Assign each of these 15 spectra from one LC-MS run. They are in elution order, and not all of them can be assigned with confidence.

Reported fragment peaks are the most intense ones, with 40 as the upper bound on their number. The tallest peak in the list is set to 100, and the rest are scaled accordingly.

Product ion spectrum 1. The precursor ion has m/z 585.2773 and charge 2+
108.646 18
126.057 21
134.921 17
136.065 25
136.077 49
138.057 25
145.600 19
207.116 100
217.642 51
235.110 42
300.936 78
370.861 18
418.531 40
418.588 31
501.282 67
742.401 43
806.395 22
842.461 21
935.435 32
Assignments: y7 at 806.395, y8 +E at 935.435, b2 +SF at 235.110, a2 at 207.116
Candidate: SFEDAMAKDR (speculative)

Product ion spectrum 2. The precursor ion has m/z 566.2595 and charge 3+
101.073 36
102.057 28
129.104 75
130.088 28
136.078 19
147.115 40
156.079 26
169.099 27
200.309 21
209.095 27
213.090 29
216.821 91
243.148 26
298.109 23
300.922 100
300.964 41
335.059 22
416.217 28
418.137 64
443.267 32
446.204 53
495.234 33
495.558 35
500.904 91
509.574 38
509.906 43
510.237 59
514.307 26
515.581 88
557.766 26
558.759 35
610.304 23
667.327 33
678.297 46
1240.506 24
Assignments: no ion series assigned
Candidate: not identified

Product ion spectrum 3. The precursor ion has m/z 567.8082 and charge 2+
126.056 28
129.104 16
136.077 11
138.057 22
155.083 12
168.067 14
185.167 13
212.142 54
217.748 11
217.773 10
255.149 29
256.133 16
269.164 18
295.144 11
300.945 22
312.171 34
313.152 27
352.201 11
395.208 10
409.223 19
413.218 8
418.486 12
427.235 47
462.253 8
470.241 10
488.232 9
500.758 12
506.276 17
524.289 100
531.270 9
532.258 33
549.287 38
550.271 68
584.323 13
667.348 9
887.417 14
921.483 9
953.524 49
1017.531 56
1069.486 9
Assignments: no ion series assigned
Candidate: no confident match

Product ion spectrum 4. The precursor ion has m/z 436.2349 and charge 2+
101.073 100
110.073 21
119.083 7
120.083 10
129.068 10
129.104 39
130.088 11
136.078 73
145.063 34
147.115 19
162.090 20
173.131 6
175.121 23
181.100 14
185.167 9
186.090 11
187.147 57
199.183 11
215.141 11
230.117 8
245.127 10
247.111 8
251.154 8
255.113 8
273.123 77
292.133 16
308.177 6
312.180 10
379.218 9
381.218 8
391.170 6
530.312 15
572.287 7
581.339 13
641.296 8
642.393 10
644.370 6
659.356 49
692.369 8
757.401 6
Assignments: no ion series assigned
Candidate: no peptide assigned

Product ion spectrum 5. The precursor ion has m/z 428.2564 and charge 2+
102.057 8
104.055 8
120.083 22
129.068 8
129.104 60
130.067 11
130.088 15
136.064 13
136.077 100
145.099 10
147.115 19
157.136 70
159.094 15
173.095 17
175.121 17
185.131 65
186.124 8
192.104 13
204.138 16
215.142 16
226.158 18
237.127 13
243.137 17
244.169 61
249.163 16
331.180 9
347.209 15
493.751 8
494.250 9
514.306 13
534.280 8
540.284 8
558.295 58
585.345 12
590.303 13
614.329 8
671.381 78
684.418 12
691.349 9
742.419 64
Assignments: y1 +K at 147.115, y2 +P at 244.169, y5 +EGQ at 558.295, y6 +I at 671.381, y7 +A at 742.419, b2 +IA at 185.131, y1-H2O at 129.104, y1-NH3 at 130.088, y2-H2O at 226.158, y5-H2O at 540.284, a2 at 157.136, internal-IE-CO at 215.142, internal-IE at 243.137, imm(E) at 102.057
Candidate: IAIEGQPK (good)
Chemical formula: C38H66N10O12 | Explained intensity: 58% | Backbone bonds with an ion: 5 of 7

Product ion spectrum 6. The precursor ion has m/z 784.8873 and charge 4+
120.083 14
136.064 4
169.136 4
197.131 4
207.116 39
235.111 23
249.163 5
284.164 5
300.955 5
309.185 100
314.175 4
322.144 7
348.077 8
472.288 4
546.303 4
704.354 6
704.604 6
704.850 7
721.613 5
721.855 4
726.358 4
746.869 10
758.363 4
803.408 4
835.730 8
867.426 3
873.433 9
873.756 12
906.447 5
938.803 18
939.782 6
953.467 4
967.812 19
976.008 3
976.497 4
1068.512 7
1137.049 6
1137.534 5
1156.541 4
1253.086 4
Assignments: no ion series assigned
Candidate: unassigned

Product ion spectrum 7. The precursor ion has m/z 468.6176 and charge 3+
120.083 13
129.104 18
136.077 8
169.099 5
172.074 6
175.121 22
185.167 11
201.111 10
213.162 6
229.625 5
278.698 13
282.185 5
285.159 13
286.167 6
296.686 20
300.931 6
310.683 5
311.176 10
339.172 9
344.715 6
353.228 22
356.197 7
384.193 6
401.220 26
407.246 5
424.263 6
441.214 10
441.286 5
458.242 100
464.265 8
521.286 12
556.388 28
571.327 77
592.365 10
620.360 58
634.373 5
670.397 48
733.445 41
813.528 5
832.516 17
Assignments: no ion series assigned
Candidate: no peptide assigned

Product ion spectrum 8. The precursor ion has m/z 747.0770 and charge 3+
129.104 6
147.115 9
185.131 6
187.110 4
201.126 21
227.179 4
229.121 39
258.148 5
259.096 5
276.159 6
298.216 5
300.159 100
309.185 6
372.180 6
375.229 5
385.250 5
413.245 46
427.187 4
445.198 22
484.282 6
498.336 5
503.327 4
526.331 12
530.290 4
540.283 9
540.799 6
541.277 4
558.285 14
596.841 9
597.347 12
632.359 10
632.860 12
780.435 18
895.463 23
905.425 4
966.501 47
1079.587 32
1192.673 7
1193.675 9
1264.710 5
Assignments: no ion series assigned
Candidate: not identified

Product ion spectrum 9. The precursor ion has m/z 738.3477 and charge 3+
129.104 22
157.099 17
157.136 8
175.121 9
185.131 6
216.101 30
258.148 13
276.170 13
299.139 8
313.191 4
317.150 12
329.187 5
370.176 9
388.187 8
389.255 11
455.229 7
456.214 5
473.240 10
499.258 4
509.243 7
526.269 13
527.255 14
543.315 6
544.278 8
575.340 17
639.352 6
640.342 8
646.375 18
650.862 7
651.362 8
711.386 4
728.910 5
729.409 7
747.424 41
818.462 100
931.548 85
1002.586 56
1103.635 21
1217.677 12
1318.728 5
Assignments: no ion series assigned
Candidate: no confident match

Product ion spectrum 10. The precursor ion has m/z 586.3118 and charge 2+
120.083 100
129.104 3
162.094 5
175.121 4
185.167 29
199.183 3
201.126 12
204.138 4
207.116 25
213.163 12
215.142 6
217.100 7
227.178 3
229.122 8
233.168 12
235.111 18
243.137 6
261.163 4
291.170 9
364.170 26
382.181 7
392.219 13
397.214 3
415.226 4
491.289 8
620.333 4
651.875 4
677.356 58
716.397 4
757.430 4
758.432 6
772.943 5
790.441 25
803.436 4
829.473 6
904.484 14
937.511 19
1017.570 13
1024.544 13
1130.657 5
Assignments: no ion series assigned
Candidate: no confident match

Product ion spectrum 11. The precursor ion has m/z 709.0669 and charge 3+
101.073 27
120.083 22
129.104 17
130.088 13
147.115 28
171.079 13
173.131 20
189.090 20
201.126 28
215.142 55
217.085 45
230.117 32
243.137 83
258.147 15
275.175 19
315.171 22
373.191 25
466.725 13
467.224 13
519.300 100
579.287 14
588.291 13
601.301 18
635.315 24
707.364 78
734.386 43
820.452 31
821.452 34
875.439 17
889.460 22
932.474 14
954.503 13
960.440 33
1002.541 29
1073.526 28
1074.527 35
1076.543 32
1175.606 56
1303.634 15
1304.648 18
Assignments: no ion series assigned
Candidate: none found

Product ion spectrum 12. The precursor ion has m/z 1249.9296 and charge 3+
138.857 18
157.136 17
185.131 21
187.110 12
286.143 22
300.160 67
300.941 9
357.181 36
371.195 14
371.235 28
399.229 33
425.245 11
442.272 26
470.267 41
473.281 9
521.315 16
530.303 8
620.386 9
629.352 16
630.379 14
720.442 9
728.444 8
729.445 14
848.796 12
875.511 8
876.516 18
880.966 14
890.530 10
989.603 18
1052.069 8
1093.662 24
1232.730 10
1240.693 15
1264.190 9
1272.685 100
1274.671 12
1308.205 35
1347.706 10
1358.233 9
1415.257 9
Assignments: no ion series assigned
Candidate: not identified

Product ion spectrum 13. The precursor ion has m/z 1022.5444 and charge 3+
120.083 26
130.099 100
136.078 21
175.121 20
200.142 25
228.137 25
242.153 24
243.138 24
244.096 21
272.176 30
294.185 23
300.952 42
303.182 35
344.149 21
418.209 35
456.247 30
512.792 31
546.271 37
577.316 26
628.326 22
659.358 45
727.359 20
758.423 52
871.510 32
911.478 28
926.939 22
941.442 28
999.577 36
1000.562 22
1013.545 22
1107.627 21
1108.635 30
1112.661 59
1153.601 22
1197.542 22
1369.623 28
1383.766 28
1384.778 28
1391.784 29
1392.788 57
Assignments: no ion series assigned
Candidate: no confident match

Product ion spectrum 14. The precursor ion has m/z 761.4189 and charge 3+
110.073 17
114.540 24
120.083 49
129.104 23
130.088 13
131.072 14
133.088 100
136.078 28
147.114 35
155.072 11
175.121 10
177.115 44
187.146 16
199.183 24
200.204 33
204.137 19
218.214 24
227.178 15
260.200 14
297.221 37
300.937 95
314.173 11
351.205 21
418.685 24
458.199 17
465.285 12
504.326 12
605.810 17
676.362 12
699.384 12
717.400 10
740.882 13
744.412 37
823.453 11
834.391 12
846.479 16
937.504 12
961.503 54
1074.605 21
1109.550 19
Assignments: no ion series assigned
Candidate: unknown

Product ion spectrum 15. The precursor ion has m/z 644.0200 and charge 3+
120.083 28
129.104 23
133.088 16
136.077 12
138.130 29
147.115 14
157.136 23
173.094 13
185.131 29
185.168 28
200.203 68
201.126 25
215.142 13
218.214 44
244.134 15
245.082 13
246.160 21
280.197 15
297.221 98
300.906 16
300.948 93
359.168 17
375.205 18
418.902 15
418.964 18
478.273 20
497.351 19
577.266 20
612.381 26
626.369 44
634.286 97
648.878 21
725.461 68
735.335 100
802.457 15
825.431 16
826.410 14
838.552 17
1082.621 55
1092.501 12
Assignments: no ion series assigned
Candidate: unassigned

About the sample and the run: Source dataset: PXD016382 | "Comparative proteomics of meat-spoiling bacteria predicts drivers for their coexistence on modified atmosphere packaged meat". The sample: material: bacterial cells; medium: meat simulation medium; time: exponential growth phase. For digestion, trypsin was used. Acquisition: HCD on Q Exactive HF-X.